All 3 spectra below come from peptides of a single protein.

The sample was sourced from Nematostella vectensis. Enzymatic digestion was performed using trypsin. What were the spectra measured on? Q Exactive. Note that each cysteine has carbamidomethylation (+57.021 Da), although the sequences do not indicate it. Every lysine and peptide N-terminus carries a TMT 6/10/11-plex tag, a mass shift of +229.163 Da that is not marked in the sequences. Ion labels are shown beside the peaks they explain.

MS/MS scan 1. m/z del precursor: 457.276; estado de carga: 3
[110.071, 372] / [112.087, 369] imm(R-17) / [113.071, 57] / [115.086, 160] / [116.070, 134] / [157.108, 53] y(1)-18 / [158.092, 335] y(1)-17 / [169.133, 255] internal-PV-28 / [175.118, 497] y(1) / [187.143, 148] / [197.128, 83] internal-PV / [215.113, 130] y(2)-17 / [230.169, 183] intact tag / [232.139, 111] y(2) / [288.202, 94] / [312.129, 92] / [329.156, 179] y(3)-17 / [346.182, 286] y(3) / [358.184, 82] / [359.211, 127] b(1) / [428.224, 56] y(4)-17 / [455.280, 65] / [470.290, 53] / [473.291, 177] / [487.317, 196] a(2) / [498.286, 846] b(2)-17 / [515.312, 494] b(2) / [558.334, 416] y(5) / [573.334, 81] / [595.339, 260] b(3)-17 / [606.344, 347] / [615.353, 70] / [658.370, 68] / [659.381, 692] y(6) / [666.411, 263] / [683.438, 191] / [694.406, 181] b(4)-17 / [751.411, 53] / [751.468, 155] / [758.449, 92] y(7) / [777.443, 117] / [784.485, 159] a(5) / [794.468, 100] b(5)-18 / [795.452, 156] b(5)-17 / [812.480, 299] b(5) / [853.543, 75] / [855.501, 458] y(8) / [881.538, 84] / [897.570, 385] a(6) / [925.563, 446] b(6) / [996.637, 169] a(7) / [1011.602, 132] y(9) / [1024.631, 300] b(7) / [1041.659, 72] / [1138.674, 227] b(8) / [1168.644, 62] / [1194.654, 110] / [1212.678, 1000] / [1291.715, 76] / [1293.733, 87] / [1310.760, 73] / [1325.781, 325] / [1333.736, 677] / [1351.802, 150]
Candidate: ERPVTIVNGR
Assignment confidence: confident

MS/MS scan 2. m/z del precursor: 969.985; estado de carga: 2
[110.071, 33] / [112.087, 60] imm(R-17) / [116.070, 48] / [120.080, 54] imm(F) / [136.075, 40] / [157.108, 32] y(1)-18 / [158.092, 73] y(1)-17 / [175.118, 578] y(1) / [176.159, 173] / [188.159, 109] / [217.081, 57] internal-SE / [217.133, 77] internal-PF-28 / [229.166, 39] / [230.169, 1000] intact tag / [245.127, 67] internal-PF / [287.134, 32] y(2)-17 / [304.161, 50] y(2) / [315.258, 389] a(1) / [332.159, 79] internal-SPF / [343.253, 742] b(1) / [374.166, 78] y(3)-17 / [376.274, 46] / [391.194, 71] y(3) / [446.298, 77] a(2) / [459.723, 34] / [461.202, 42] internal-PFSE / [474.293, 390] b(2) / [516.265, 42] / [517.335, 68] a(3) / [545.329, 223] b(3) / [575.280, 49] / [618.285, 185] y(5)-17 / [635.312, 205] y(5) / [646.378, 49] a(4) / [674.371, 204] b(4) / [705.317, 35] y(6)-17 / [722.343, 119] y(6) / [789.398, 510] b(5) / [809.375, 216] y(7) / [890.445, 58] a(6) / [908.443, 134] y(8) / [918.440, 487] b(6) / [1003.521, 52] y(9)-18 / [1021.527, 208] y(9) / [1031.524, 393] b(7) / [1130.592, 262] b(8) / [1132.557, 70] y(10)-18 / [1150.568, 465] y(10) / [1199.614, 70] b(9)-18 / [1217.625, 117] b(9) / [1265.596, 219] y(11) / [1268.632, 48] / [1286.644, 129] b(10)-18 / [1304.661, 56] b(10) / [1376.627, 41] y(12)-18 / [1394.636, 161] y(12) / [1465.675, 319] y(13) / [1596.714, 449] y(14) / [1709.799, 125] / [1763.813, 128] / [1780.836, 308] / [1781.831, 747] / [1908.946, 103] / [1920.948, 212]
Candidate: LMAEDELVSSPFSER
Assignment confidence: confident

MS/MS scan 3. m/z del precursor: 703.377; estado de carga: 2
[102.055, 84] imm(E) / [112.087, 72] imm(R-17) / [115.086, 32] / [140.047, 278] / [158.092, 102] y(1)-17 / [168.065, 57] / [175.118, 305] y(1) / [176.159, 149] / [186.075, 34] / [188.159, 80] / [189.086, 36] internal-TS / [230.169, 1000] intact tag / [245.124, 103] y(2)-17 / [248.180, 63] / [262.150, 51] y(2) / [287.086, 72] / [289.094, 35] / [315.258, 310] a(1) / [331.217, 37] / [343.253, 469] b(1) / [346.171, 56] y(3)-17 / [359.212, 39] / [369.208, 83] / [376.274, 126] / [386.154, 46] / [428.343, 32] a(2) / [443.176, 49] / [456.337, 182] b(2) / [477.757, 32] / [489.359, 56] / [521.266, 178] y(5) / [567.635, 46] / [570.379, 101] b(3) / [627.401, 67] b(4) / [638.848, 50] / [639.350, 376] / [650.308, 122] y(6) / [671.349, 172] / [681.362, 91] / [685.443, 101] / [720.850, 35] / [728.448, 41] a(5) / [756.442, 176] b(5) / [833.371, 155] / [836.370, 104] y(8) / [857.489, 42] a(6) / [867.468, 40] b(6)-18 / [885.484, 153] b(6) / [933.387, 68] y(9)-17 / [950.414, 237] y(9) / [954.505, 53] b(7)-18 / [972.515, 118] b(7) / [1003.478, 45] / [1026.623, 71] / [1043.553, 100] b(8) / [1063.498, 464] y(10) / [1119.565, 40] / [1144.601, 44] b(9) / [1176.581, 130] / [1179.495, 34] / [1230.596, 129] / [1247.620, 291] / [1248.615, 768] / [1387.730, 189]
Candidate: IINGEESATSR
Assignment confidence: confident

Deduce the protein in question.
Mannosylglycerate hydrolase MGH1-like glycoside hydrolase domain-containing protein (NEMVEDRAFT_v1g208515, A7S8Q7).

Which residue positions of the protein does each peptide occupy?
IINGEESATSR (305-315), LMAEDELVSSPFSER (342-356), ERPVTIVNGR (770-779).

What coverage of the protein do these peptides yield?
Sequence coverage is 4% (36 of 918 residues).